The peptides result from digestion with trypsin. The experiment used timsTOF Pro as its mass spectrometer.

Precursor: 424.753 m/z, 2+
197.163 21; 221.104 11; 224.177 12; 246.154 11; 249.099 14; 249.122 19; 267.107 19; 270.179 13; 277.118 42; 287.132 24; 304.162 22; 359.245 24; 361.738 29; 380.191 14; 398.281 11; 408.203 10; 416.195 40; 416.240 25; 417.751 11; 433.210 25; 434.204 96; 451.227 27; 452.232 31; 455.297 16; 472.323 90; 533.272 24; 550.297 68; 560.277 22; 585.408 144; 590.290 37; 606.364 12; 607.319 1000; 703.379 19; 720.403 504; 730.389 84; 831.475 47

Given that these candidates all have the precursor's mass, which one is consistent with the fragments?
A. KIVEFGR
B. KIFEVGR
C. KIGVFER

KIGVFER, candidate C. Per candidate, the matched b and y ions number 3 for A, 3 for B and 6 for C.

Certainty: 99%
Peak annotations: 304.162: y2; 451.227: y3; 550.297: y4; 607.319: y5; 720.403: y6; 398.281: b4; 287.132: y2-NH3; 434.204: y3-NH3; 533.272: y4-NH3; 590.290: y5-NH3; 703.379: y6-NH3; 224.177: b2-H2O; 416.240: precursor-NH3²⁺; 249.122: internal-FE-CO; 270.179: internal-IGV; 277.118: internal-FE; 433.210: internal-GVFE